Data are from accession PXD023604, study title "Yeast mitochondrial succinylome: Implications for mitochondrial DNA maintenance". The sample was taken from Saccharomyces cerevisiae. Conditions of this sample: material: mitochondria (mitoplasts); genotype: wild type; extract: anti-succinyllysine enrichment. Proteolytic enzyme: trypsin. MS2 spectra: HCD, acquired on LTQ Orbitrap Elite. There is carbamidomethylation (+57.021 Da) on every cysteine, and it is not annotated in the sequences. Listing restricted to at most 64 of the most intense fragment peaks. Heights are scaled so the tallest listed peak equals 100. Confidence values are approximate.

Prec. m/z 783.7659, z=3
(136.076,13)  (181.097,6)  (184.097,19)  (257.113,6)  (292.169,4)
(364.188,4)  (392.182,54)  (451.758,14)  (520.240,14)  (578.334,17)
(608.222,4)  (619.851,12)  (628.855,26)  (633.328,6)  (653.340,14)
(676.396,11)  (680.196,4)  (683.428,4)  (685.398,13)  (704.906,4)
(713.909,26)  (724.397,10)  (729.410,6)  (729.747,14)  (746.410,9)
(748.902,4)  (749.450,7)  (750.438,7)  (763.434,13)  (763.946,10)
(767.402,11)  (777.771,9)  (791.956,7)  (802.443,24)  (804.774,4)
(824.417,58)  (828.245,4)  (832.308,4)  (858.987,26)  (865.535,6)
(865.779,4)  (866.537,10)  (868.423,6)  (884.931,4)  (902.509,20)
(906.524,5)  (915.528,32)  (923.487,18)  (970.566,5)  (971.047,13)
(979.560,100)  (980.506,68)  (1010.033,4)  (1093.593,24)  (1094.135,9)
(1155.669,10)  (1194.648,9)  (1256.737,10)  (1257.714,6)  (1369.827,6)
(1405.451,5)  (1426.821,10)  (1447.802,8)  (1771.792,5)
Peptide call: YK[+100.0160]QLLRPGVTLGVGSSFDALK, 90%
Modified residues: succinylation on K2
Theoretical neutral mass: 2348.2740 Da
Error: +0.8 ppm
Cleavages seen: 13 of 20
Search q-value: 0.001
Taxon: Saccharomyces cerevisiae
Neutral mass: 2348.276 Da
Peptide ends: one end was not made by the enzyme
Order taken from the database: P7-V9, S15-D18, A19-K21
Fragment matches:
y7: 767.402
y8: 824.417
y9: 923.487
y10: 980.506
y11: 1093.593
y12: 1194.648
y15: 1447.802
y15++: 724.397
y16++: 802.443
y17++: 858.987
y18++: 915.528
y19++: 979.560
y20+++: 729.410
b2: 392.182
b3: 520.240
b4: 633.328
b5: 746.410
b6: 902.509
b6++: 451.758
b9: 1155.669
b9++: 578.334
b10++: 628.855
b11++: 685.398
b12: 1426.821
b12++: 713.909
b13++: 763.434
b14++: 791.956
b18++: 1010.033
y18-H2O++: 906.524
y19-H2O++: 970.566
y19-NH3++: 971.047
b10-H2O++: 619.851
b11-H2O++: 676.396
b12-H2O++: 704.906
a2: 364.188
p-H2O+++: 777.771
imm Y: 136.076
y20+++ isotope: 729.747